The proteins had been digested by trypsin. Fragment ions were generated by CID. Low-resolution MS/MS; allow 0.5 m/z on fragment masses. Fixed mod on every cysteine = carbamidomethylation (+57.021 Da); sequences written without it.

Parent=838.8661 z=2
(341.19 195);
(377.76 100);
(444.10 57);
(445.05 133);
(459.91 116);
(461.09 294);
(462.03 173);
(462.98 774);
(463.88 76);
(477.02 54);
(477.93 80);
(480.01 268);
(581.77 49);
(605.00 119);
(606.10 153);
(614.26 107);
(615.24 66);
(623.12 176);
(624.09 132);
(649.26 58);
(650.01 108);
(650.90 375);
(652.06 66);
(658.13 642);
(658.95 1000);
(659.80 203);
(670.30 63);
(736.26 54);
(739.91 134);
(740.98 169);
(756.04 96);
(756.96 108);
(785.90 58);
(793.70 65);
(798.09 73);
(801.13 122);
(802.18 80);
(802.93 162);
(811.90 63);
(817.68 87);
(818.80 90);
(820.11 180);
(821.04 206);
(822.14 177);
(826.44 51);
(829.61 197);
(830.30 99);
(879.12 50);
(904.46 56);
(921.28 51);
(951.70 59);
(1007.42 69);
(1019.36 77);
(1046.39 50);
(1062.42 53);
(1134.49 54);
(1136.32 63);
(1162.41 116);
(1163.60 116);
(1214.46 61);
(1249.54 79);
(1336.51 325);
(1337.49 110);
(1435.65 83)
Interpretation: AAVDADDDAYEAEPPK (99%)
Modified residues: none
Explained intensity: 22%
Measured neutral mass: 1675.718 Da
What each peak is:
(341.19 195) "y3";
(377.76 100) "none";
(444.10 57) "none";
(445.05 133) "none";
(459.91 116) "none";
(461.09 294) "none";
(462.03 173) "none";
(462.98 774) "none";
(463.88 76) "none";
(477.02 54) "none";
(477.93 80) "none";
(480.01 268) "none";
(581.77 49) "none";
(605.00 119) "none";
(606.10 153) "none";
(614.26 107) "none";
(615.24 66) "none";
(623.12 176) "none";
(624.09 132) "none";
(649.26 58) "none";
(650.01 108) "none";
(650.90 375) "none";
(652.06 66) "none";
(658.13 642) "b7";
(658.95 1000) "none";
(659.80 203) "none";
(670.30 63) "y6";
(736.26 54) "none";
(739.91 134) "none";
(740.98 169) "none";
(756.04 96) "none";
(756.96 108) "none";
(785.90 58) "none";
(793.70 65) "none";
(798.09 73) "none";
(801.13 122) "none";
(802.18 80) "none";
(802.93 162) "none";
(811.90 63) "none";
(817.68 87) "none";
(818.80 90) "none";
(820.11 180) "none";
(821.04 206) "none";
(822.14 177) "none";
(826.44 51) "b9-H2O";
(829.61 197) "p-H2O 2+";
(830.30 99) "none";
(879.12 50) "none";
(904.46 56) "y8";
(921.28 51) "none";
(951.70 59) "none";
(1007.42 69) "b10";
(1019.36 77) "y9";
(1046.39 50) "none";
(1062.42 53) "none";
(1134.49 54) "y10";
(1136.32 63) "b11";
(1162.41 116) "none";
(1163.60 116) "none";
(1214.46 61) "none";
(1249.54 79) "y11";
(1336.51 325) "b13";
(1337.49 110) "b13 isotope";
(1435.65 83) "y13"